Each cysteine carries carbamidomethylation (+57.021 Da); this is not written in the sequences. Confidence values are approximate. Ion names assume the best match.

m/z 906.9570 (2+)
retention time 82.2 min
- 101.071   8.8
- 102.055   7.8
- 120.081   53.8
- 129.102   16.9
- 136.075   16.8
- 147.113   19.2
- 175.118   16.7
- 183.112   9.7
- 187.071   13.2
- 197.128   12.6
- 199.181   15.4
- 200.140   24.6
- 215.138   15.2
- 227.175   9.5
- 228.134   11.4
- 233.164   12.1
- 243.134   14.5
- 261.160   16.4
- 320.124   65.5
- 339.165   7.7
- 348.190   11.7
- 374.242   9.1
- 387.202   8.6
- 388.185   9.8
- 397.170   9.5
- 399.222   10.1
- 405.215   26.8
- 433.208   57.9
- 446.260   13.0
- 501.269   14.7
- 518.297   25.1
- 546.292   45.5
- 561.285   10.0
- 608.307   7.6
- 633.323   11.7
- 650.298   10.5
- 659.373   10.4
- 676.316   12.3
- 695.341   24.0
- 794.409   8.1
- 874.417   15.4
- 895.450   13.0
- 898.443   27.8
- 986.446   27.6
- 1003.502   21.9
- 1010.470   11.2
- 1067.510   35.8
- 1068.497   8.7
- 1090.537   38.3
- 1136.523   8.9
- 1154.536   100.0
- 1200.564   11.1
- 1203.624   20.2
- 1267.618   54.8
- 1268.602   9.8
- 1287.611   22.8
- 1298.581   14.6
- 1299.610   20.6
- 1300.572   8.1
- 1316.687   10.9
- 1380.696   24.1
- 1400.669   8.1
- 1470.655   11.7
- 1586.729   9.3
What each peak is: 147.113 y1 | 608.307 y5 | 695.341 y6 | 794.409 y7 | 895.450 y8 | 1010.470 y9 | 1067.510 y10 | 1154.536 y11 | 1267.618 y12 | 1380.696 y13 | 320.124 b3 | 433.208 b4 | 546.292 b5 | 659.373 b6 | 129.102 y1-H2O | 1003.502 y10-CH4SO | 1090.537 y11-CH4SO | 1136.523 y11-H2O | 1203.624 y12-CH4SO | 405.215 a4 | 518.297 a5 | 898.443 p-NH3^2 | 199.181 int(IL-CO) | 227.175 int(IL) | 233.164 int(FI-CO) | 261.160 int(FI) | 374.242 int(FIL) | 120.081 imm. F
Match: GDFILISGDTVSNM[Oxidation]SLK - confident
Modifications: oxidation on M14
Chemical formula: C78H129N19O28S
Calculated mass: 1811.8975 Da
Error: +1.1 ppm
Source protein: Translation initiation factor eIF2B subunit epsilon (Mp_6g16030, A0AAF6BSK2)
Residues: 123-139
Order taken from the database: G1-F3, N13-L16

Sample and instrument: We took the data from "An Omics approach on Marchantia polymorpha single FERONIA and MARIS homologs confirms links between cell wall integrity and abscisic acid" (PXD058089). Sample source (organism): Marchantia polymorpha. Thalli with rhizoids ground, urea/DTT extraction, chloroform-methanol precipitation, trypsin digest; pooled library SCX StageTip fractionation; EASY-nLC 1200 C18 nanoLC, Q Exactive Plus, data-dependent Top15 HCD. Protein digestion was performed with trypsin. MS/MS on Q Exactive Plus, fragmentation by HCD.